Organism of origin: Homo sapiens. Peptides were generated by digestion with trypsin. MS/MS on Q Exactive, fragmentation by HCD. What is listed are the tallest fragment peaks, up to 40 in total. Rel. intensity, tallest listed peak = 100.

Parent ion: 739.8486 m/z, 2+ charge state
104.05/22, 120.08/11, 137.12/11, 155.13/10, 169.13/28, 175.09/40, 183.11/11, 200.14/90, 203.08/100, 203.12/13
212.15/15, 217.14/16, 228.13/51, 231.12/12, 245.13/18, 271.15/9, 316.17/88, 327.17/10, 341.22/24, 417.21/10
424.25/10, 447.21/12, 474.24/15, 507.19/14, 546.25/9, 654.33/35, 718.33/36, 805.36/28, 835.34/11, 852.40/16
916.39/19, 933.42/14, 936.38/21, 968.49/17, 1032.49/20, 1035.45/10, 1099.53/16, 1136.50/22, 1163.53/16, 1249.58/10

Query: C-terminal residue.
Lysine (K)

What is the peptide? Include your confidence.
1) MAIMVQSPM[+15.9949]FDGK[+8.0142]: 0.95

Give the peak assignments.
104.05 -> immonium M, 120.08 -> immonium F, 137.12 -> y1-H2O, 155.13 -> y1, 175.09 -> a2, 200.14 -> int(VQ-CO), 203.08 -> b2, 203.12 -> int(MV-CO), 212.15 -> y2, 217.14 -> int(IM-CO), 228.13 -> int(VQ), 231.12 -> int(MV), 245.13 -> int(IM), 316.17 -> b3, 327.17 -> y3, 447.21 -> b4, 474.24 -> y4, 507.19 -> int(PM[+15.9949]FD), 654.33 -> y6-CH4SO, 718.33 -> y6, 805.36 -> y7, 916.39 -> y8-NH3, 933.42 -> y8, 968.49 -> y9-CH4SO, 1032.49 -> y9, 1099.53 -> y10-CH4SO, 1163.53 -> y10